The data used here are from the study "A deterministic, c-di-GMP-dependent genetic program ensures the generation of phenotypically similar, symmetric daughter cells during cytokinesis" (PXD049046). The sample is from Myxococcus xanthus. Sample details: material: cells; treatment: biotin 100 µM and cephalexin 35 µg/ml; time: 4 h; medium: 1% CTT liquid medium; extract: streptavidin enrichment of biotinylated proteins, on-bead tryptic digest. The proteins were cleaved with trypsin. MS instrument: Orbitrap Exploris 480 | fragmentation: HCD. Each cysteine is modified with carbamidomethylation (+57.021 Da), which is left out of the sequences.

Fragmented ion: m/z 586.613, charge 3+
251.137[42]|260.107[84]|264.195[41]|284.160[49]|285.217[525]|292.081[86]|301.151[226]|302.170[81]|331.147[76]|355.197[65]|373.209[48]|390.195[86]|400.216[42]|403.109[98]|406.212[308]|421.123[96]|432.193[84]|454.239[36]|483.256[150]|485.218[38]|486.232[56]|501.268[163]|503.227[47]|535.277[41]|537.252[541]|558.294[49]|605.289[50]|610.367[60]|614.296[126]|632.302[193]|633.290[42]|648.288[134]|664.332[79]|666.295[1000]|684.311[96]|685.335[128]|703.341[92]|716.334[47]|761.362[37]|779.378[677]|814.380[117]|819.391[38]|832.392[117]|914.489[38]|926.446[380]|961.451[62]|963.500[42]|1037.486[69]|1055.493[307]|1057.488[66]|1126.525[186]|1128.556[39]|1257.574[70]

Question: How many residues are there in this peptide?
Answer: 15 residues in total.

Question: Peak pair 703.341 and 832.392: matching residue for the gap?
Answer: Measured gap 129.051 versus residue mass 129.043: a match to glutamate (E).

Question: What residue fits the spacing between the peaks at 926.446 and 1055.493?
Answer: The spacing comes out at 129.047. That corresponds to glutamate (E), residue mass 129.043.

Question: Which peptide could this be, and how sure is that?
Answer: TVTAQMAEFLEMCVK
Match confidence: very high, 99%

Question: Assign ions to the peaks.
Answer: 406.212 -> y3, 537.252 -> y4, 666.295 -> y5, 779.378 -> y6, 390.195 -> y6^2, 926.446 -> y7, 1055.493 -> y8, 1126.525 -> y9, 1257.574 -> y10, 302.170 -> b3, 373.209 -> b4, 501.268 -> b5, 632.302 -> b6, 703.341 -> b7, 832.392 -> b8, 648.288 -> y5-H2O, 761.362 -> y6-H2O, 1037.486 -> y8-H2O, 684.311 -> y11-H2O^2, 284.160 -> b3-H2O, 355.197 -> b4-H2O, 483.256 -> b5-H2O, 614.296 -> b6-H2O, 685.335 -> b7-H2O, 814.380 -> b8-H2O, 961.451 -> b9-H2O, 260.107 -> internal QM, 292.081 -> internal MC, 301.151 -> internal TAQ, 400.216 -> internal VTAQ, 403.109 -> internal EMC-H2O, 421.123 -> internal EMC, 432.193 -> internal TAQM

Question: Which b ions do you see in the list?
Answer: b3, b4, b5, b6, b7 and b8.

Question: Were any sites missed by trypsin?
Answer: Count: 0.